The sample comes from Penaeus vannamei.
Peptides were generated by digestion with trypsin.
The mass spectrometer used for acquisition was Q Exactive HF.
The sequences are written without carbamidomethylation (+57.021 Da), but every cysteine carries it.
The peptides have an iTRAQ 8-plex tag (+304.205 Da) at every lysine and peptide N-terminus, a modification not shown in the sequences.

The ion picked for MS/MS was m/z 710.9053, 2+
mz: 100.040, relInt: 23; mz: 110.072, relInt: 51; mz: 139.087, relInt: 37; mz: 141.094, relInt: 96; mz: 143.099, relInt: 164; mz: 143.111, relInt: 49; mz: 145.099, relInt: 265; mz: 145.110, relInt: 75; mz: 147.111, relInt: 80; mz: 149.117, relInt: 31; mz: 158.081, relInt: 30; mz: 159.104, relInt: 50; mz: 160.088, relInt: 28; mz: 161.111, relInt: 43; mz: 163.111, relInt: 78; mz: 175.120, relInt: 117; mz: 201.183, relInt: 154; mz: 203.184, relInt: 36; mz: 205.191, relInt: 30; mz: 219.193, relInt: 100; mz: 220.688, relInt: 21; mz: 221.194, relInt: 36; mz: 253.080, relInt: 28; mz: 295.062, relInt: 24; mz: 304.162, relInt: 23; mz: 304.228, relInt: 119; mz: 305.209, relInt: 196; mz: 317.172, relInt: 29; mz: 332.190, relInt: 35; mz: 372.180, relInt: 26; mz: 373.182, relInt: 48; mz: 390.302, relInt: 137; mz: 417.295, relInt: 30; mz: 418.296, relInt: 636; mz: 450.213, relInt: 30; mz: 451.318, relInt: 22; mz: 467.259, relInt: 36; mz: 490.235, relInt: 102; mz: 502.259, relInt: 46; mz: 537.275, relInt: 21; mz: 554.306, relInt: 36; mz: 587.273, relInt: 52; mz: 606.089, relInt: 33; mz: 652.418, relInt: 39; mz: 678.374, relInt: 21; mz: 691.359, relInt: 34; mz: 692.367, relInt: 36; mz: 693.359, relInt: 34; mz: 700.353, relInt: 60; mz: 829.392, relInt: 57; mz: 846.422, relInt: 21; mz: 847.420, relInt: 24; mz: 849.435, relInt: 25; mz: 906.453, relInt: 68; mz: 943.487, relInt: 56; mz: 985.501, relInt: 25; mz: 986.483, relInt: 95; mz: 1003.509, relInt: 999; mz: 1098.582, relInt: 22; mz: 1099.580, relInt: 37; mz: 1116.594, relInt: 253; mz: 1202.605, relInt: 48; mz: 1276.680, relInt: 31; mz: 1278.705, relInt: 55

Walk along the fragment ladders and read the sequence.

Since the precursor at m/z 710.9053 has charge 2+, its neutral mass is 1419.796 Da.

y series, C-terminal residue first, counted from water plus a proton (19.018):
y1 175.120: +156.102 = R
y2 304.162: +129.042 = E
y4 554.306: +250.144 = tentatively H + L/I, order unknown
y5 691.359: +137.053 = H
y7 849.435: +158.076 = tentatively A + S, or G + T, order unknown
y8 906.453: +57.018 = G
y9 1003.509: +97.056 = P
The last y ion falls 417.29 short of MH+, which corresponds to L/I with the terminal +304.21

These singly charged ions give only part of the sequence: LPG[158.076 Da]H[250.144 Da]ER. L is written for L/I.

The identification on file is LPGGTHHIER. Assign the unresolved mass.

158.076: GT, 158.069 by calculation
250.144: HI, 250.143 by calculation
Peptide mass: 1419.789 Da (calculated).

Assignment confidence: 99%
Peak assignments:
110.07 → immonium H
175.12 → y1
304.16 → y2
390.30 → a1
418.30 → b1
450.21 → int(PGGTH)
502.26 → y9²⁺
537.28 → y4-NH3
554.31 → y4
587.27 → int(PGGTHH)
691.36 → y5
849.44 → y7
906.45 → y8
985.50 → y9-H2O
986.48 → y9-NH3
1003.51 → y9